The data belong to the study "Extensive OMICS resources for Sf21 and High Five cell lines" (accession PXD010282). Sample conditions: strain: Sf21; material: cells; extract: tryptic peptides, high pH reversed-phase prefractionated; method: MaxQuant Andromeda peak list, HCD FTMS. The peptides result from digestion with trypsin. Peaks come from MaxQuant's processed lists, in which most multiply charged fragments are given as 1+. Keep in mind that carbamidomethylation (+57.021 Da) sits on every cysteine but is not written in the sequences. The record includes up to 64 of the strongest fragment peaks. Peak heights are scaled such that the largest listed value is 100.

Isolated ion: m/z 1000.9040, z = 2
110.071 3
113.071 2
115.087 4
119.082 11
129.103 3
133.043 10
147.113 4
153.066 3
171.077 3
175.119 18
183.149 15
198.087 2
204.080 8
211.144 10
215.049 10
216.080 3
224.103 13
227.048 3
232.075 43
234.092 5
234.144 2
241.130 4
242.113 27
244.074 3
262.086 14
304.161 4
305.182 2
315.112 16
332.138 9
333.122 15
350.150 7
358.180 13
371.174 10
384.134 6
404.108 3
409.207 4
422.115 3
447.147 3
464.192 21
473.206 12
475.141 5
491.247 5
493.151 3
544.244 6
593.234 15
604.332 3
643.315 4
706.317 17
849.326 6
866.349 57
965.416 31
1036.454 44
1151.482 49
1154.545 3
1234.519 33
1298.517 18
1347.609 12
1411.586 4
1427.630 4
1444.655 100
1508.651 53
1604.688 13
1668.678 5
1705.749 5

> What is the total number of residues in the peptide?
16 residues in total.

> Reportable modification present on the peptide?
Yes, the peptide is modified: oxidation on M7.

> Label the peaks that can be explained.
175.12 [y1 +R], 304.16 [y2 +E], 464.19 [y3 +C], 593.23 [y4 +E], 706.32 [y5 +L], 866.35 [y6 +C], 965.42 [y7 +V], 1036.45 [y8 +A], 1151.48 [y9 +D], 1298.52 [y10 +M[Oxidation]], 1508.65 [y12 +PL], 1668.68 [y13 +C], 232.08 [b2 +AC], 333.12 [b3 +T], 493.15 [b4 +C], 849.33 [y6-NH3], 1234.52 [y10-CH4SO], 1347.61 [y11-CH4SO], 1444.66 [y12-CH4SO], 1604.69 [y13-CH4SO], 315.11 [b3-H2O], 475.14 [b4-H2O], 204.08 [a2], 183.15 [int. PL-CO], 211.14 [int. PL], 234.09 [int. CT-CO], 244.07 [int. CT-H2O], 262.09 [int. CT], 358.18 [int. PLM[Oxidation]], 371.17 [int. CPL], 404.11 [int. CTC-H2O], 422.12 [int. CTC], 473.21 [int. PLM[Oxidation]D], 544.24 [int. PLM[Oxidation]DA], 643.32 [int. PLM[Oxidation]DAV], 133.04 [Imm-C(cam)]

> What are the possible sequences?
* ACTCPLM[Oxidation]DAVCLECER, almost certain, 99%

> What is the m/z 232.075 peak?
For m/z 232.075, the assignment is b2: the first 2 residues (AC), charge 1+.